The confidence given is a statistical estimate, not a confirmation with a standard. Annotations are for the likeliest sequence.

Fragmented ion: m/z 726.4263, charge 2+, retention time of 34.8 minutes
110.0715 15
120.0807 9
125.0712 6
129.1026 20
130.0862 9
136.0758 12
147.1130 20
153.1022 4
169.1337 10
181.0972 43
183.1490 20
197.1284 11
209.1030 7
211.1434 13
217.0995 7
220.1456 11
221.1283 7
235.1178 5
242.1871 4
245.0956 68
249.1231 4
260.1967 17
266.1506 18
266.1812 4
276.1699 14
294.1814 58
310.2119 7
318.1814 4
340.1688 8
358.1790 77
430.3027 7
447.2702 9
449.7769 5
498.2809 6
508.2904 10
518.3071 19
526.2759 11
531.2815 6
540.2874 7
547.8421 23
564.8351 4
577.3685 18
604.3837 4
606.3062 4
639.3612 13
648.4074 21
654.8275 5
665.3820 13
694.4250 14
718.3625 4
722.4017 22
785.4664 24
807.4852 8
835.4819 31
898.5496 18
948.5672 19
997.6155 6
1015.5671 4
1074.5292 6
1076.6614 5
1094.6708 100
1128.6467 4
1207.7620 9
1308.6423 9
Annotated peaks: 147.1130 -> y_1, 260.1967 -> y_2, 430.3027 -> y_4, 577.3685 -> y_5, 648.4074 -> y_6, 785.4664 -> y_7, 898.5496 -> y_8, 449.7769 -> y_8²⁺, 997.6155 -> y_9, 1094.6708 -> y_10, 547.8421 -> y_10²⁺, 1207.7620 -> y_11, 604.3837 -> y_11²⁺, 245.0956 -> b_2, 358.1790 -> b_3, 540.2874 -> b_10²⁺, 129.1026 -> y_1-H2O, 130.0862 -> y_1-NH3, 242.1871 -> y_2-H2O, 181.0972 -> b_2-CH4SO, 294.1814 -> b_3-CH4SO, 340.1688 -> b_3-H2O, 1015.5671 -> b_10-CH4SO, 531.2815 -> b_10-H2O²⁺, 217.0995 -> a_2, 694.4250 -> parent-CH4SO²⁺, 169.1337 -> int(PV-CO), 183.1490 -> int(PL-CO), 197.1284 -> int(PV), 209.1030 -> int(HA), 211.1434 -> int(PL), 310.2119 -> int(LPV), 318.1814 -> int(FGI), 447.2702 -> int(PVIH), 518.3071 -> int(PVIHA), 110.0715 -> Imm-H, 120.0807 -> Imm-F
Interpretation: M(ox)PLPVIHAFGILK, 0.99
Modified residues: oxidation on M1; Calculated mass: 1450.8370 Da; Cleavages seen: 11 of 12; Source protein: fumarate hydratase (M514_11547, A0A085N670); Species: Trichuris suis; Neutral mass: 1450.838 Da

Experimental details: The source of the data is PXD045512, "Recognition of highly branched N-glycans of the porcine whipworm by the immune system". The specimen is from Trichuris suis. The study characterises N-glycans of the porcine whipworm Trichuris suis and tests their recognition by lectins, C-reactive protein and infected pig sera using a natural glycan microarray. The deposited LC-MS/MS run is a proteomic identification of a selected SDS-PAGE gel band from worm material. The digest was prepared with trypsin. The mass spectrometer used for acquisition was Q Exactive.